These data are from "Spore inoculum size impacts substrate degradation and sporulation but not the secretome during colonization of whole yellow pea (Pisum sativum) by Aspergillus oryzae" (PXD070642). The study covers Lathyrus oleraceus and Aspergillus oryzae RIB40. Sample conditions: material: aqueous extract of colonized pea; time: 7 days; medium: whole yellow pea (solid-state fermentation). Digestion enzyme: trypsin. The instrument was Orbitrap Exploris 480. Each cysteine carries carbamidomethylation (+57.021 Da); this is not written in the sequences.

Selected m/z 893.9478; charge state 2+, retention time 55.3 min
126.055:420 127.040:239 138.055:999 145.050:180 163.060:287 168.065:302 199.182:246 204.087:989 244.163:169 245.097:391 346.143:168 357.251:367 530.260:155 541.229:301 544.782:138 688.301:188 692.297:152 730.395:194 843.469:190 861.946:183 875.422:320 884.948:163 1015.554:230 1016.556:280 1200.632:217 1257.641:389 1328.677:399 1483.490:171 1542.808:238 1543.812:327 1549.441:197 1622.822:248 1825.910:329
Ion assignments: y13 (1328.677) | b2 (245.097) | y12 (1257.641) | y3 (357.251) | y15+i (1543.812) | y15 (1542.808) | b3 (346.143) | prec-H2O²⁺ (884.948)
Suggested sequence: PM[Oxidation]TLAGGNESVDLEPIK - 90%
Molecular formula: C76H127N19O28S | Monoisotopic mass: 1785.8819 Da | Mass error: -0.5 ppm | Intensity explained: 25% | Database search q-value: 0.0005 | Protein match: DNA, SC111 (AO090701000238, Q2U8Z1) | Location: 58-74 | Taxon: Aspergillus oryzae